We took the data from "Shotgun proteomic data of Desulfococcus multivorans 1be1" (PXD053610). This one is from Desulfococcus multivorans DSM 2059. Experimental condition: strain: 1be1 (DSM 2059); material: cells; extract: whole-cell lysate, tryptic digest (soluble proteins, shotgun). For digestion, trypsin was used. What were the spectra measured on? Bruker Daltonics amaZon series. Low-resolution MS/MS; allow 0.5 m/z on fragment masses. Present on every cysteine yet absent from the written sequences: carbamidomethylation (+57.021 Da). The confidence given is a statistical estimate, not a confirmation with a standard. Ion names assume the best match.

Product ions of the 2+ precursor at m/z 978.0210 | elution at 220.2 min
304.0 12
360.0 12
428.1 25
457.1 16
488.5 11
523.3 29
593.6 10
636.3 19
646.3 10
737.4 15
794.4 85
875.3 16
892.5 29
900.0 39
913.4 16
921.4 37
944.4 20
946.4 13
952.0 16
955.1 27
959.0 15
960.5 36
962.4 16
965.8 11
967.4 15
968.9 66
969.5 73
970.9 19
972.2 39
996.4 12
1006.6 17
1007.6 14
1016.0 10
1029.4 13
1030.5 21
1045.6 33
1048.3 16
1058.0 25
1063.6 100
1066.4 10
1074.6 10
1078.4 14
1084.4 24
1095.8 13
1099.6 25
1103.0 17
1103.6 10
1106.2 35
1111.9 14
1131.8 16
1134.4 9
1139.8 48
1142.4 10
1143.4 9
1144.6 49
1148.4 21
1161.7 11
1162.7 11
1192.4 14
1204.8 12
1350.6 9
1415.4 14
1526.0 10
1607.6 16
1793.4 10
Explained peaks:
523.3 y4
636.3 y5
646.3 b6
737.4 y6
794.4 y7
875.3 b8-NH3
892.5 b8
921.4 a9
968.9 precursor-H2O++
1006.6 y9
1007.6 y9 13C
1063.6 y10
1144.6 b11-NH3
1161.7 b11
1162.7 y11
Rank 1: QMDVGDFVGLVGTLFQTK
How sure: likely
Alternatives: QMDVGDFVGVLGTLFQTK, unlikely
The order of two neighbouring residues is in doubt.